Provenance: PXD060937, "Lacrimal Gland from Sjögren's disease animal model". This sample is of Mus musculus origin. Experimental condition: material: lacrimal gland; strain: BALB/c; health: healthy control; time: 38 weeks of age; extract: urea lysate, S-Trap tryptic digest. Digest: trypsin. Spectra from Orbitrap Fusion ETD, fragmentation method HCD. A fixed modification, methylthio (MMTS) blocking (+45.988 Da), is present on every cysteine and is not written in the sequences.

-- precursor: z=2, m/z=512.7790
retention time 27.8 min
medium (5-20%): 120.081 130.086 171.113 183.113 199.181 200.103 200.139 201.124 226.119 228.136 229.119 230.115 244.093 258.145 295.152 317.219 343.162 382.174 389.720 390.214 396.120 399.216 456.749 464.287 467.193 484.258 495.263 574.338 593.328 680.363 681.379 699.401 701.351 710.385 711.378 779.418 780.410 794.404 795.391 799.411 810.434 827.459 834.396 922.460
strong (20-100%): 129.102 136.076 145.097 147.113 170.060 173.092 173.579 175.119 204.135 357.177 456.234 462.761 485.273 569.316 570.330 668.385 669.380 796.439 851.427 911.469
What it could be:
* IDQVIGSHR, 99%
Monoisotopic mass: 1023.5461 Da
Cleavages seen: 6 of 8
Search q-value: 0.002
Precursor neutral mass: 1023.543 Da
Peptide ends: one end was not made by the enzyme
Peak assignments: 569.316 -> y5, 456.234 -> y4, 175.119 -> y1, 668.385 -> y6, 357.177 -> b3, 911.469 -> y8, 796.439 -> y7, 390.214 -> y7-NH3^2, 779.418 -> y7-NH3, 229.119 -> b2, 201.124 -> a2, 389.720 -> y7-H2O^2, 295.152 -> y2-NH3, 343.162 -> int. DQV, 258.145 -> int. IGS